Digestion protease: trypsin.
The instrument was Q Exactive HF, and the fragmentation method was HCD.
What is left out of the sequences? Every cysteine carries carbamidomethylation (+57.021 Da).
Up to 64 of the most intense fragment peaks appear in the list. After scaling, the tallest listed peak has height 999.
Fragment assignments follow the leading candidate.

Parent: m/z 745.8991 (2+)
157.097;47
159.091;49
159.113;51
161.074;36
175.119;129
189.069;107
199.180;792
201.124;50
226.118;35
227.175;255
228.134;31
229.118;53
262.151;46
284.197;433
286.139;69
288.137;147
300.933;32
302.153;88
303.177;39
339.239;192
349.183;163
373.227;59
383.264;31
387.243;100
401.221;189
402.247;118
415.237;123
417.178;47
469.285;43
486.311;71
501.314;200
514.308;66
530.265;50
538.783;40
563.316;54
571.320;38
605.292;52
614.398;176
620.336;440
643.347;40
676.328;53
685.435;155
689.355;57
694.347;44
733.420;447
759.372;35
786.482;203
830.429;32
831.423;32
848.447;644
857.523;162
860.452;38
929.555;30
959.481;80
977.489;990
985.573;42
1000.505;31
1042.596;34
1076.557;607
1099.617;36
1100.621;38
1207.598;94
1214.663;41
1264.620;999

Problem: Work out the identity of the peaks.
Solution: {"GM-CO internal": 161.074, "y1": 175.119, "GM internal": 189.069, "a2": 199.180, "VE-CO internal": 201.124, "b2": 227.175, "VE internal": 229.118, "y2": 262.151, "b3": 284.197, "DLG internal": 286.139, "GMV internal": 288.137, "IGM internal": 302.153, "y3": 349.183, "a4": 387.243, "IGMV internal": 401.221, "b4": 415.237, "GMVE internal": 417.178, "a5": 486.311, "b5": 514.308, "y9-NH3++": 530.265, "y9++": 538.783, "y4": 563.316, "y5": 620.336, "b6": 643.347, "y12++": 689.355, "y6": 733.420, "y7-H2O": 830.429, "y7-NH3": 831.423, "y7": 848.447, "y8-H2O": 959.481, "y8": 977.489, "y9": 1076.557, "y10": 1207.598, "y11": 1264.620}

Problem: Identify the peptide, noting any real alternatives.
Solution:
- LIGMVEDLGK(hib)SSR, 90%

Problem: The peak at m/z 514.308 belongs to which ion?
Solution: The signal at m/z 514.308 is annotated b5: the first 5 residues (LIGMV), charge 1+.

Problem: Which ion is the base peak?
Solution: The annotation at m/z 1264.620 is y11, which stands for the last 11 residues (GMVEDLGKSSR), charge 1+.

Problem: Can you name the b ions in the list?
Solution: b2, b3, b4, b5 and b6.